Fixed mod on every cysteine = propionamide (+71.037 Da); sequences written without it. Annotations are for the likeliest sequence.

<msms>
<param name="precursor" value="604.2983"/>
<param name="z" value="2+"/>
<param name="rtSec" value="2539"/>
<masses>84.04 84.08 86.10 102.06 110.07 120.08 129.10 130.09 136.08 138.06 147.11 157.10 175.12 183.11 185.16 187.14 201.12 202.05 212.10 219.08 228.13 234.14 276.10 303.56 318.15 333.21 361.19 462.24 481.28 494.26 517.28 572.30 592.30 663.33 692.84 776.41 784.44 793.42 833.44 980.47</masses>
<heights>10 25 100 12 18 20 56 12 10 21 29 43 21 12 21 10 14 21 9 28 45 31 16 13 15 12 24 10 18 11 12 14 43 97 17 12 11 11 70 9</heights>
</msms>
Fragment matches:
147.11	y1 +K
234.14	y2 +S
333.21	y3 +V
592.30	y6 +GSD
663.33	y7 +A
776.41	y8 +I
833.44	y9 +G
980.47	y10 +M[+15.9949]
157.10	b2 +GV
228.13	b3 +A
130.09	y1-NH3
481.28	b6-CH4SO
129.10	a2
219.08	int. AM[+15.9949]
276.10	int. AM[+15.9949]G
318.15	int. VAM[+15.9949]
84.08	Imm-K-NH3
86.10	Imm-L/I
Peptide call: GVAM[+15.9949]GIAGSDVSK
Probability correct: 90%
Modifications: oxidation on M4 | Calculated monoisotopic mass: 1206.5914 Da | Precursor mass error: -7.8 ppm | Explained intensity: 67% | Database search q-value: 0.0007 | Measured neutral mass: 1206.582 Da

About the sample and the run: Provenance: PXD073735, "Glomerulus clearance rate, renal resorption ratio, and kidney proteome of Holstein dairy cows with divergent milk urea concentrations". The sample was taken from Bos taurus. Conditions of this sample: strain: German Holstein; material: kidney cortex and medulla; medium: total mixed ration, 15% crude protein. Peptides were generated by digestion with trypsin. The peptides were measured on Q Exactive HF.